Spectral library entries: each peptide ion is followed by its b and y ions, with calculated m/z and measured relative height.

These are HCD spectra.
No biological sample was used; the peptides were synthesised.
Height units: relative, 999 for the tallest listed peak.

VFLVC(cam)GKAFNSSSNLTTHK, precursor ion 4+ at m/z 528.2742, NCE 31
* [826.396,999] y15 2+
* [247.144,693] b2
* [875.931,471] y16 2+
* [584.290,381] y16 3+
* [486.267,319] y4
* [621.984,301] y17 3+
* [746.381,251] y14 2+
* [800.426,245] y7
* [551.267,213] y15 3+
* [360.228,206] b3
* [713.394,197] y6
* [887.458,180] y8
* [147.113,179] y1
* [599.351,164] y5
* [284.172,125] y2
* [671.007,99] y18 3+
* [385.219,96] y3
* [612.316,84] b11 2+
* [974.490,84] y9
* [400.717,83] y7 2+
* [618.304,81] y11 2+
* [544.770,75] y10 2+
* [717.870,70] y13 2+
* [487.749,65] y9 2+
* [1088.533,64] y10
* [357.201,61] y6 2+
* [444.233,53] y8 2+
* [497.923,50] y14 3+
* [1306.639,44] y12
* [243.637,36] y4 2+

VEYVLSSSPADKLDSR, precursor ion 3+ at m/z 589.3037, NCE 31
* [638.331,999] y12 2+
* [581.789,730] y11 2+
* [229.118,699] b2
* [769.396,656] y14 2+
* [638.825,635] b12 2+
* [262.151,529] y2
* [687.865,388] y13 2+
* [392.182,381] b3
* [901.474,306] y8
* [451.241,210] y8 2+
* [538.273,186] y10 2+
* [494.757,145] y9 2+
* [1162.570,144] y11
* [833.918,140] y15 2+
* [1075.538,106] y10
* [618.357,97] y5
* [988.506,96] y9
* [175.119,94] y1
* [1276.642,90] b12
* [491.250,76] b4
* [1275.654,73] y12
* [804.421,65] y7
* [490.262,64] y4
* [733.384,47] y6
* [695.367,34] b13 2+

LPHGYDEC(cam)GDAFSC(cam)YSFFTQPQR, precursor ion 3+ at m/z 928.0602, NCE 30
* [400.230,999] y3
* [1010.505,801] y8
* [776.405,719] y6
* [629.337,534] y5
* [923.473,486] y7
* [1173.569,344] y9
* [1215.474,329] b11
* [572.722,302] b10 2+
* [528.289,271] y4
* [1420.631,213] y11
* [175.119,174] y1
* [1144.436,165] b10
* [608.240,163] b11 2+
* [1333.599,161] y10
* [1362.542,127] b12
* [812.357,112] b7
* [972.388,77] b8
* [348.203,70] b3
* [1449.574,68] b13
* [683.315,64] b6
* [681.775,31] b12 2+
* [568.288,29] b5
* [486.698,28] b8 2+
* [725.291,23] b13 2+

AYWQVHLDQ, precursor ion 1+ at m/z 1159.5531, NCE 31
* [512.246,999] y4
* [898.457,647] b7
* [785.373,605] b6
* [1013.484,373] b8
* [648.314,301] b5
* [611.315,297] y5
* [549.246,228] b4
* [925.453,129] y7
* [421.187,104] b3
* [739.373,102] y6

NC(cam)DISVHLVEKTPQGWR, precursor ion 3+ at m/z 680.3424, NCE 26
* [882.973,999] y15 2+
* [768.918,567] y13 2+
* [275.081,411] b2
* [825.460,351] y14 2+
* [643.331,306] y5
* [390.108,210] b3
* [675.867,165] y11 2+
* [698.848,162] b12 2+
* [744.379,135] y6
* [725.402,94] y12 2+
* [1001.516,82] y8
* [962.989,82] y16 2+
* [322.169,77] y5 2+
* [503.192,68] b4
* [1100.585,63] y9
* [372.693,62] y6 2+
* [872.474,57] y7
* [607.338,49] y10 2+
* [648.324,49] b11 2+
* [436.741,47] y7 2+
* [550.796,47] y9 2+
* [501.262,46] y8 2+
* [1213.669,38] y10
* [175.119,21] y1
* [413.679,20] b7 2+
* [939.435,17] b8
* [1167.546,16] b10
* [470.221,16] b8 2+
* [1038.504,15] b9

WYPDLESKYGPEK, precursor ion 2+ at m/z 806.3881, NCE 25
* [631.817,999] y11 2+
* [1262.626,382] y11
* [350.150,108] b2
* [713.348,83] y12 2+
* [808.420,38] y7
* [937.463,32] y8
* [1050.547,28] y9
* [1165.573,22] y10
* [525.777,21] y9 2+
* [430.230,20] y4
* [593.293,18] y5
* [721.388,11] y6
* [583.290,11] y10 2+
* [675.314,10] b5
* [804.356,9] b6
* [147.113,8] y1
* [373.208,6] y3
* [1425.690,5] y12
* [1465.663,5] b12
* [1182.547,4] b9
* [1239.568,4] b10
* [562.230,4] b4
* [1019.483,4] b8

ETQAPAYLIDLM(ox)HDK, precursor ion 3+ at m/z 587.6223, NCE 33
* [666.337,999] y11 2+
* [774.345,540] y6
* [887.429,529] y7
* [701.855,336] y12 2+
* [1000.513,316] y8
* [659.318,223] y5
* [1163.577,219] y9
* [147.113,197] y1
* [582.292,194] y9 2+
* [399.199,185] y3
* [546.234,135] y4
* [617.810,115] y10 2+
* [262.140,104] y2
* [500.760,100] y8 2+
* [200.103,98] y3 2+
* [1234.614,91] y10
* [444.218,85] y7 2+
* [1331.666,59] y11
* [231.098,55] b2
* [359.156,51] b3
* [430.193,43] b4
* [761.346,43] b7
* [330.163,39] y5 2+
* [598.283,26] b6
* [527.246,19] b5

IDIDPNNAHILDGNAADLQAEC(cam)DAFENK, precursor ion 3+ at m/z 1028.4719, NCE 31
* [229.118,999] b2
* [1083.441,760] y9
* [261.156,470] y2
* [457.229,447] b4
* [1012.404,403] y8
* [537.267,361] y4
* [883.361,352] y7
* [608.304,350] y5
* [390.198,310] y3
* [1211.500,257] y10
* [723.331,229] y6
* [990.464,182] b9
* [1439.611,180] y12
* [342.202,159] b3
* [1103.548,152] b10
* [1324.584,138] y11
* [880.416,127] b17 2+
* [147.113,111] y1
* [1216.632,100] b11
* [787.384,95] b15 2+
* [1510.648,89] y13
* [1331.659,88] b12
* [751.865,81] b14 2+
* [1573.760,63] b15
* [853.405,59] b8
* [1759.825,52] b17
* [1314.093,48] y24 2+
* [552.278,30] b10 2+
* [495.736,28] b9 2+

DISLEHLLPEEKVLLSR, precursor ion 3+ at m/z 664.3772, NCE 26
* [882.007,999] y15 2+
* [535.814,600] y9 2+
* [717.427,407] y12 2+
* [921.504,406] b8
* [781.949,294] y13 2+
* [587.388,282] y5
* [488.319,232] y4
* [422.766,220] y7 2+
* [1070.620,206] y9
* [648.898,178] y11 2+
* [229.118,169] b2
* [1147.599,155] b10
* [808.420,146] b7
* [752.406,144] b13 2+
* [838.491,141] y14 2+
* [592.356,141] y10 2+
* [316.150,134] b3
* [1276.642,97] b11
* [375.235,90] y3
* [358.245,82] y6 2+
* [715.482,73] y6
* [695.336,65] b6
* [844.525,57] y7
* [558.277,30] b5
* [175.119,28] y1
* [262.151,24] y2
* [429.234,17] b4